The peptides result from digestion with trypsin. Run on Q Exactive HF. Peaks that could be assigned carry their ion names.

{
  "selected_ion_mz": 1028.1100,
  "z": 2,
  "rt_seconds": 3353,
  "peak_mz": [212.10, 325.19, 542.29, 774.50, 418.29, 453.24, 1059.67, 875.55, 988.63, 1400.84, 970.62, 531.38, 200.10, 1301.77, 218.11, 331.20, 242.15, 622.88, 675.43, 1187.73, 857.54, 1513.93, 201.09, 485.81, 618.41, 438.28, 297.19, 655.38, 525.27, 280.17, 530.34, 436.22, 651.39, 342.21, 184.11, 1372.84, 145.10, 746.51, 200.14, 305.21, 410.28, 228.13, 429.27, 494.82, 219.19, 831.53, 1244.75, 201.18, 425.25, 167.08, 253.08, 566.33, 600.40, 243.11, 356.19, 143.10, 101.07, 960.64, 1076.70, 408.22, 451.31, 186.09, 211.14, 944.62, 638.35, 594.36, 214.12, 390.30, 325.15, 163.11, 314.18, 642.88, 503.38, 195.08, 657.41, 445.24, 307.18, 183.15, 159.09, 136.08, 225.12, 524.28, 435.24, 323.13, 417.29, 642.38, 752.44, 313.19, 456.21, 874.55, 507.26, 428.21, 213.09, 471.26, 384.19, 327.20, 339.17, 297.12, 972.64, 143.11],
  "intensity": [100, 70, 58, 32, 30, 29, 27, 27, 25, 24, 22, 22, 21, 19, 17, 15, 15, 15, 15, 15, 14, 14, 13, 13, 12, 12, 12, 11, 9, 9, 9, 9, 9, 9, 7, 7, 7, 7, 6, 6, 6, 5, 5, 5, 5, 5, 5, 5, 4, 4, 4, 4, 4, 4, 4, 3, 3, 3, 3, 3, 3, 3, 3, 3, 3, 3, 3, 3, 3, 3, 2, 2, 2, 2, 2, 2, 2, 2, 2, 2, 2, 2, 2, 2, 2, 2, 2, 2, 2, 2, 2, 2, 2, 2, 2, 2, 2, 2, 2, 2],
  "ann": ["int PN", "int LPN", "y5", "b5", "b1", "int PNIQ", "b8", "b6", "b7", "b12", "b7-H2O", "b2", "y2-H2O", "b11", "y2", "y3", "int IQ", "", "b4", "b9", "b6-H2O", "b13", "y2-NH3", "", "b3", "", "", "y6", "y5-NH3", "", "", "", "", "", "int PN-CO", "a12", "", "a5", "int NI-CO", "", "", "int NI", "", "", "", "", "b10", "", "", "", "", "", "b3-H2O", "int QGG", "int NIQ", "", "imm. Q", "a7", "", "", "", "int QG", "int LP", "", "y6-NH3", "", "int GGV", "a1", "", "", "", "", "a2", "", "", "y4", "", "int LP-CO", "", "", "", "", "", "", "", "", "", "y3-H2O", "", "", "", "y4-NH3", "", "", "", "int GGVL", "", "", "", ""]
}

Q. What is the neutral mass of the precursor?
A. First m/z − 1.00728, then × 2: 2054.205 Da.

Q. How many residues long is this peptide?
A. Length: 18 residues.

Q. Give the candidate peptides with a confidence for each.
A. [+304.2054]-LLSGVTIAQGGVLPNIQA
Conf.: 0.99

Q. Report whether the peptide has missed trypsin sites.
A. Missed sites: 0.

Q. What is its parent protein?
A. Histone H2A (Q6PV61), residues 96 to 113 (shared; other genes: 12).

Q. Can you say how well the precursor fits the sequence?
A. The computed m/z is 1028.1094; the error is therefore +0.6 ppm.